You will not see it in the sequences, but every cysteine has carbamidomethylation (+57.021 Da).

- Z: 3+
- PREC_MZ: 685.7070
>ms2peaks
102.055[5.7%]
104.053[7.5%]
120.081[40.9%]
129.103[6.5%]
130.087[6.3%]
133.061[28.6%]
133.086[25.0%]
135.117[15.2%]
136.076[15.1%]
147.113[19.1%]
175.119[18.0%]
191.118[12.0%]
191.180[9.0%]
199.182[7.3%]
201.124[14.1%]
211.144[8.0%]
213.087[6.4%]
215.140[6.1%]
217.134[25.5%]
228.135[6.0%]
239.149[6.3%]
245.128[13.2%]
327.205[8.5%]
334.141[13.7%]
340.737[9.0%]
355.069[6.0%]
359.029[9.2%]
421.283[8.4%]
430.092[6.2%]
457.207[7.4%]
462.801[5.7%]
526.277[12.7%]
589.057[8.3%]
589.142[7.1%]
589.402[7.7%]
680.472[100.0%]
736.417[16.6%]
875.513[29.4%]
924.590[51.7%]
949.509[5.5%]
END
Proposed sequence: AFDIDQNVDIPFPPLILK - low
Observed mass: 2054.099 Da
Assigned peaks: 120.081 [imm(F)] | 129.103 [y1-H2O] | 130.087 [y1-NH3] | 147.113 [y1] | 191.118 [a2] | 211.144 [internal-IP] | 217.134 [internal-PF-CO] | 245.128 [internal-PF] | 334.141 [b3] | 340.737 [y6 2+] | 421.283 [internal-PPLI] | 457.207 [internal-DQNV] | 462.801 [y8 2+] | 680.472 [y6] | 924.590 [y8]

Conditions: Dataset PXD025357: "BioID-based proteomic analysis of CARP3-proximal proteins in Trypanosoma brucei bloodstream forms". In terms of species, the sample is from Trypanosoma brucei. Digestion was done with trypsin. Instrument used: Q Exactive. Processing: isotope clusters collapsed and converted to charge 1; other peaks left as measured.